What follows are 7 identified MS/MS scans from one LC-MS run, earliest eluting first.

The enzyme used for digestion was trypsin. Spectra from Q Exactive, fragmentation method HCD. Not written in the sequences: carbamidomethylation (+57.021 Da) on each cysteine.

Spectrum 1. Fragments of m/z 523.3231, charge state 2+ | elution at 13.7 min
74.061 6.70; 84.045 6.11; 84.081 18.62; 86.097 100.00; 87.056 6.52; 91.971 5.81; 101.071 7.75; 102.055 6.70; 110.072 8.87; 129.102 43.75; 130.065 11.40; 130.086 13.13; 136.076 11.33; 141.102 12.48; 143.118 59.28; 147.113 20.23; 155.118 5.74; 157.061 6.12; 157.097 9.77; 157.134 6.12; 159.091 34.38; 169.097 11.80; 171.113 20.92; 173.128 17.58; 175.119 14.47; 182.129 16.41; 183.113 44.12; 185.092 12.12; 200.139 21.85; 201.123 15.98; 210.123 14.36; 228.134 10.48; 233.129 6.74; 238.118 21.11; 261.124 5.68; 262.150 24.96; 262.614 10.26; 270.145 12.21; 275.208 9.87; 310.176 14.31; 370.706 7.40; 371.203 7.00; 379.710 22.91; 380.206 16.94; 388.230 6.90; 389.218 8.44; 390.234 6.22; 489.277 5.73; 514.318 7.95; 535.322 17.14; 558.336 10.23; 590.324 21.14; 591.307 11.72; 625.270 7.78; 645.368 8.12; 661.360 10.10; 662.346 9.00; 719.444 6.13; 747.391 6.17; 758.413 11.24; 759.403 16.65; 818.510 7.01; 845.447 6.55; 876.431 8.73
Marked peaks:
147.113: y1 +K
275.208: y2 +K
535.322: y4 +PY
719.444: y6 +AL
818.510: y7 +V
228.134: b2 +QV
129.102: y1-H2O
130.086: y1-NH3
210.123: b2-H2O
310.176: b3-NH3
101.071: a1
200.139: a2
514.318: precursor-H2O^2
389.218: internal PYK
84.045: immonium Q-NH3
84.081: immonium K-NH3
86.097: immonium L/I
136.076: immonium Y
Putative peptide: QVVALPYKK (confidence 98%)

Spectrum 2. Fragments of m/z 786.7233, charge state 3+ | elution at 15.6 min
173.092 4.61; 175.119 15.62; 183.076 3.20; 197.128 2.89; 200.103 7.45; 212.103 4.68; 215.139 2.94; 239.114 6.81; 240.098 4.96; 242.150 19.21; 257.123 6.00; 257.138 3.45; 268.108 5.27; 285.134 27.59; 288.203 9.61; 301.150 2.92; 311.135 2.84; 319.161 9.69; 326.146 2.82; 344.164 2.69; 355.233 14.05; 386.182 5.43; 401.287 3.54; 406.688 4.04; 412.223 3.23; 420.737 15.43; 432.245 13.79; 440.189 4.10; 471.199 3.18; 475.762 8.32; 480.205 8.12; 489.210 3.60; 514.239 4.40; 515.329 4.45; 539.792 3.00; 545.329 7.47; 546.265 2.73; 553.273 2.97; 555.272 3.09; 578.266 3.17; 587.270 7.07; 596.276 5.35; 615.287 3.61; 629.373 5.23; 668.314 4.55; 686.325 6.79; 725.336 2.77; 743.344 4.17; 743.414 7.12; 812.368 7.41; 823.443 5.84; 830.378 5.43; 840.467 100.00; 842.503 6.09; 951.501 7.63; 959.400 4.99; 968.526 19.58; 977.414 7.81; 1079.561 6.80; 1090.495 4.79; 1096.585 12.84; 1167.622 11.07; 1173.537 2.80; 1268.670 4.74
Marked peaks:
175.119: y1 +R
288.203: y2 +I
401.287: y3 +I
515.329: y4 +N
629.373: y5 +N
743.414: y6 +N
840.467: y7 +P
420.737: y7^2
968.526: y8 +Q
1096.585: y9 +Q
1167.622: y10 +A
1268.670: y11 +T
285.134: b2 +FH
386.182: b3 +T
514.239: b4 +Q
615.287: b5 +T
686.325: b6 +A
743.344: b7 +G
830.378: b8 +S
977.414: b9 +M(ox)
489.210: b9^2
1090.495: b10 +L
596.276: b11^2 +T
823.443: y7-NH3
412.223: y7-NH3^2
951.501: y8-NH3
1079.561: y9-NH3
668.314: b6-H2O
725.336: b7-H2O
812.368: b8-H2O
406.688: b8-H2O^2
959.400: b9-H2O
480.205: b9-H2O^2
1173.537: b11-H2O
587.270: b11-H2O^2
257.138: a2
173.092: internal TA
197.128: internal LT-H2O
200.103: internal AQ
212.103: internal PN
215.139: internal LT
239.114: internal HT
257.123: internal QQ
301.150: internal QTA
326.146: internal PNN
440.189: internal PNNN
553.273: internal PNNNI
Putative peptide: FHTQTAGSM(ox)LTAQQPNNNIIR (confidence 99%)

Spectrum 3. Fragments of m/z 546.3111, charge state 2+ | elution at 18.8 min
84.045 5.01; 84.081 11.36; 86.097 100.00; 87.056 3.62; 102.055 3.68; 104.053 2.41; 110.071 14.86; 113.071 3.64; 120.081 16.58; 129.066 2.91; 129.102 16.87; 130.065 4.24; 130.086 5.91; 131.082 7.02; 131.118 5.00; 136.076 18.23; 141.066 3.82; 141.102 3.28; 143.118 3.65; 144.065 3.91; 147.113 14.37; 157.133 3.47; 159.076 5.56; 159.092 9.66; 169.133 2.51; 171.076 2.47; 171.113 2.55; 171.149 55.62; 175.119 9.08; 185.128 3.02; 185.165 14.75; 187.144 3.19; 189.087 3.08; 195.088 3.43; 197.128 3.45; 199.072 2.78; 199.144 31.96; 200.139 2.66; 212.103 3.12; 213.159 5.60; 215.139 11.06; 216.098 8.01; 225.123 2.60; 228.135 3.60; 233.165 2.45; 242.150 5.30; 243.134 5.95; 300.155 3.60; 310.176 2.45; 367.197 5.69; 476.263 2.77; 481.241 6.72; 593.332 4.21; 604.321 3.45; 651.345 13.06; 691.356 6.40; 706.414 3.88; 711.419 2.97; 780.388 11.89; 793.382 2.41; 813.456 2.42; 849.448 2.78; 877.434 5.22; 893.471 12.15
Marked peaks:
147.113: y1 +K
593.332: y5
706.414: y6 +I
159.076: b2 +AS
129.102: y1-H2O
130.086: y1-NH3
141.066: b2-H2O
212.103: b3-H2O
131.082: a2
216.098: internal SAG
228.135: internal AGV
84.081: immonium K-NH3
86.097: immonium L/I
104.053: immonium M
Putative peptide: ASAGVIMITTK (confidence 90%)

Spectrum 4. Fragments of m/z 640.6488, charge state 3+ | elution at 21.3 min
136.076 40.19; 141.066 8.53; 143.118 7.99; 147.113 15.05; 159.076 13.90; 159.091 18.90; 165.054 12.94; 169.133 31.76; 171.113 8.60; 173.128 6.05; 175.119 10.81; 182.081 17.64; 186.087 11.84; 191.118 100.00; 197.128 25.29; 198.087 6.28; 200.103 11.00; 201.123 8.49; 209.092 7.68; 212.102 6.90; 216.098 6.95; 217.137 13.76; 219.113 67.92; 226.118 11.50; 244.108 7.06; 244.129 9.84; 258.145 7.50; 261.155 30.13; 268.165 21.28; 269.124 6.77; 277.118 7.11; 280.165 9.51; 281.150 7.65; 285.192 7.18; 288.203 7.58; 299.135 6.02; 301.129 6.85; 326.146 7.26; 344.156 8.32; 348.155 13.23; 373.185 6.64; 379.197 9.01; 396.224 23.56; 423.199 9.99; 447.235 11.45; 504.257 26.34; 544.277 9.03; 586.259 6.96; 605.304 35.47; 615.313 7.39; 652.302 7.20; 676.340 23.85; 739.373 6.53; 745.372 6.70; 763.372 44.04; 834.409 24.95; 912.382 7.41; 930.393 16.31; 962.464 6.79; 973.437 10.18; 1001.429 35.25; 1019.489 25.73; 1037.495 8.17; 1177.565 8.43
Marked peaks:
147.113: y1 +K
261.155: y2 +N
447.235: y3 +W
504.257: y4 +G
605.304: y5 +T
676.340: y6 +A
763.372: y7 +S
834.409: y8 +A
962.464: y10 +GA
1019.489: y11 +G
1177.565: y13 +SA
219.113: b2 +AF
348.155: b3 +E
544.277: b5 +PV
615.313: b6 +A
244.129: y2-NH3
373.185: y7-H2O^2
191.118: a2
141.066: internal SA-H2O
143.118: internal VA-CO
159.076: internal SA
169.133: internal PV-CO
171.113: internal VA
186.087: internal AGG
197.128: internal PV
198.087: internal QS-H2O
200.103: internal AQ
216.098: internal QS
244.108: internal GW
268.165: internal PVA
277.118: internal FE
301.129: internal WN
344.156: internal QSAG
396.224: internal PVAQ
159.091: immonium W
Putative peptide: AFEPVAQSAGGAASATGWNK (confidence 99%)

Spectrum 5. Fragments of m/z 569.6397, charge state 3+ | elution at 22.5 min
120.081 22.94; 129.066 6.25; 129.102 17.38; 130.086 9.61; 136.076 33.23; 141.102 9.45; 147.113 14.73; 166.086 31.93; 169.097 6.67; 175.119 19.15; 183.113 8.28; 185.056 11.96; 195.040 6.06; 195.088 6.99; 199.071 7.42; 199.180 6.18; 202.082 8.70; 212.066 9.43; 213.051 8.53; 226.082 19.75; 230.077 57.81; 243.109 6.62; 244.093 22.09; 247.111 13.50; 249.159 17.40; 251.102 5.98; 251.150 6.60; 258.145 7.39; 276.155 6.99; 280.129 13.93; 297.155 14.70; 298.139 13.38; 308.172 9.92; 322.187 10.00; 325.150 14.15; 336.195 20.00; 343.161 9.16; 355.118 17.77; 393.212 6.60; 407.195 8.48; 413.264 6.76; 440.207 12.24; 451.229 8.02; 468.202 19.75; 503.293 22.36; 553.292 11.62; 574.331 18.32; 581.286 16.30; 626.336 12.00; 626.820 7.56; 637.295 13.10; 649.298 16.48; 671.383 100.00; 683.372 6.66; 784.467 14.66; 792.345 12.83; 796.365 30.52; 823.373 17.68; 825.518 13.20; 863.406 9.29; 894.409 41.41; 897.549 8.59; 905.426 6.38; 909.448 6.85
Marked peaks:
175.119: y1 +R
503.293: y5
574.331: y6 +A
671.383: y7 +P
336.195: y7^2
784.467: y8 +I
897.549: y9 +L
626.336: y12^2 +CGH
244.093: b2 +EN
343.161: b3 +V
226.082: b2-H2O
325.150: b3-H2O
792.345: b7-H2O
905.426: b8-H2O
308.172: internal GHL
355.118: internal CGH
468.202: internal ICGH
Putative peptide: ENVICGHLIPAGTGLR (confidence 99%)

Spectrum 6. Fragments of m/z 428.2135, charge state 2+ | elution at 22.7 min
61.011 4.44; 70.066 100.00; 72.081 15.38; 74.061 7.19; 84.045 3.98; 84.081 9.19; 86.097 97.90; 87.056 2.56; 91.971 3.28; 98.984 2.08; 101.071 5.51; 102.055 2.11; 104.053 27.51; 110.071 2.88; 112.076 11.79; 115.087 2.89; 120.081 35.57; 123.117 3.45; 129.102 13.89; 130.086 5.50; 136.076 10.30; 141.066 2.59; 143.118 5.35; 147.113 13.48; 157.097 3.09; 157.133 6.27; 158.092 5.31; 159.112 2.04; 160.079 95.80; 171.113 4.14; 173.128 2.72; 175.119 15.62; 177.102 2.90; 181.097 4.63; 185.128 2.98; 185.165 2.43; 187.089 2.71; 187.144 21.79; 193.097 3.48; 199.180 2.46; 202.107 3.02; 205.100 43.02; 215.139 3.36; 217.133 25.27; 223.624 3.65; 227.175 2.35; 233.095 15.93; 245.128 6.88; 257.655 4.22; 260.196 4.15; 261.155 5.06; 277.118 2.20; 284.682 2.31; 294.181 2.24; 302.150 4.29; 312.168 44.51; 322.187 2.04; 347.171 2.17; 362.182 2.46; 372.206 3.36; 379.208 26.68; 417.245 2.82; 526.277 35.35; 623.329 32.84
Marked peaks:
175.119: y1 +R
322.187: y2 +F
379.208: y3 +G
526.277: y4 +F
623.329: y5 +P
312.168: y5^2
233.095: b2 +MT
158.092: y1-NH3
362.182: y3-NH3
205.100: a2
302.150: a3
217.133: internal PF-CO
245.128: internal PF
70.066: immonium P
74.061: immonium T
104.053: immonium M
120.081: immonium F
Putative peptide: MTPFGFR (confidence 99%)

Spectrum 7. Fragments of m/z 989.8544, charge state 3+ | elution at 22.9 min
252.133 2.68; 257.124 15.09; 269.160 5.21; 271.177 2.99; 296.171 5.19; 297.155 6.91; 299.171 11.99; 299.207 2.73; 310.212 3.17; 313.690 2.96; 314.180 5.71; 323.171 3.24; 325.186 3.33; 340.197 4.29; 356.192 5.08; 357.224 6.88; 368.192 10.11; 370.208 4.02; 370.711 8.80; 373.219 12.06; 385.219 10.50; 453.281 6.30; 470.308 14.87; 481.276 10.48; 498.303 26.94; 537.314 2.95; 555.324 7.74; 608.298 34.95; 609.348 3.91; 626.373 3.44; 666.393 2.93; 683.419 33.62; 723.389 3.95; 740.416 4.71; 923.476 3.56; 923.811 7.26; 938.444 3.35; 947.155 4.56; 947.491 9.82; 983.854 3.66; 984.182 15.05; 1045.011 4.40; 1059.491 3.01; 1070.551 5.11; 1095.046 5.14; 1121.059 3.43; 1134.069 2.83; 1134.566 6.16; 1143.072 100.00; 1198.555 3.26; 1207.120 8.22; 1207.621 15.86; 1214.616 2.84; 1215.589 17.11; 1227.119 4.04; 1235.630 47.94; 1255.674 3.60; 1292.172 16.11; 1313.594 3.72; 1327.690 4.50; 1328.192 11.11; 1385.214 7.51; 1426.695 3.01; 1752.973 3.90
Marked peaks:
373.219: y3 +PTR
626.373: y5 +PR
313.690: y5^2
740.416: y6 +N
370.711: y6^2
1215.589: y10
608.298: y10^2
1045.011: y18^2
1143.072: y20^2 +PV
1207.120: y21^2 +K
1235.630: y22^2 +G
1292.172: y23^2 +L
1327.690: y24^2 +A
923.476: y25^3 +N
947.155: y26^3 +A
314.180: b3 +KAN
385.219: b4 +A
498.303: b5 +L
555.324: b6 +G
683.419: b7 +K
1752.973: b17
356.192: y3-NH3
609.348: y5-NH3
723.389: y6-NH3
1198.555: y10-NH3
1313.594: y11-NH3
1134.069: y20-H2O^2
1134.566: y20-NH3^2
1227.119: y22-NH3^2
296.171: b3-H2O
297.155: b3-NH3
368.192: b4-NH3
481.276: b5-NH3
537.314: b6-H2O
269.160: b6-H2O^2
666.393: b7-NH3
357.224: a4
470.308: a5
983.854: precursor-H2O^3
984.182: precursor-NH3^3
257.124: internal ANA
299.171: internal NAL
299.207: internal LGK
310.212: internal PVI
370.208: internal ANAL
923.811: y25^3 isotope
947.491: y26^3 isotope
1207.621: y21^2 isotope
1328.192: y24^2 isotope
Putative peptide: KANALGKPVITATQMLDSMQENPRPTR (confidence 90%)